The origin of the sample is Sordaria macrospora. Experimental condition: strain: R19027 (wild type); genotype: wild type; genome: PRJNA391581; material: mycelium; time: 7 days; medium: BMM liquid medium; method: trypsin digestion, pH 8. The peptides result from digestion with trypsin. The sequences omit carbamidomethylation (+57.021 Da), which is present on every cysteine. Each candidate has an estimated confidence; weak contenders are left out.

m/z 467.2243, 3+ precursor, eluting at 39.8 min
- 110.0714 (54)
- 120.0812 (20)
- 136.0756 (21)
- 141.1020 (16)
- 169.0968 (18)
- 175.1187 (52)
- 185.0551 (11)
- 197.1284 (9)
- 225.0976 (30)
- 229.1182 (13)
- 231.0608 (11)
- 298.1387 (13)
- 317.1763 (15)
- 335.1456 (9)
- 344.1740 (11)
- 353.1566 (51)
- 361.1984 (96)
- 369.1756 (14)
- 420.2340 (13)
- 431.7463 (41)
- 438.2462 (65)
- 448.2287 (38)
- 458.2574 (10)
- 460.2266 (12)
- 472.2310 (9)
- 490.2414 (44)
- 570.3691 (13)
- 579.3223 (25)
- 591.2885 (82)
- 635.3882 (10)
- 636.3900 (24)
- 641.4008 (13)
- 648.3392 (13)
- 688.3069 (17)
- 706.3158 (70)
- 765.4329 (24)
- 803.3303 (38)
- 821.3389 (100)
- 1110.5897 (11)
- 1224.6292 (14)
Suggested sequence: HSAGLLDDTEWR [99%]
Monoisotopic mass: 1398.6528 Da | Share of listed intensity explained: 65% | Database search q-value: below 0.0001 | Taxon: Sordaria macrospora
Annotated peaks: 110.0714 immonium H | 175.1187 y1 | 225.0976 b2 | 229.1182 internal LD | 231.0608 internal DD | 335.1456 b4-H2O | 344.1740 y2-NH3 | 353.1566 b4 | 361.1984 y2 | 448.2287 b5-H2O | 472.2310 y3-H2O | 490.2414 y3 | 579.3223 b6 | 591.2885 y4 | 688.3069 y5-H2O | 706.3158 y5 | 803.3303 y6-H2O | 821.3389 y6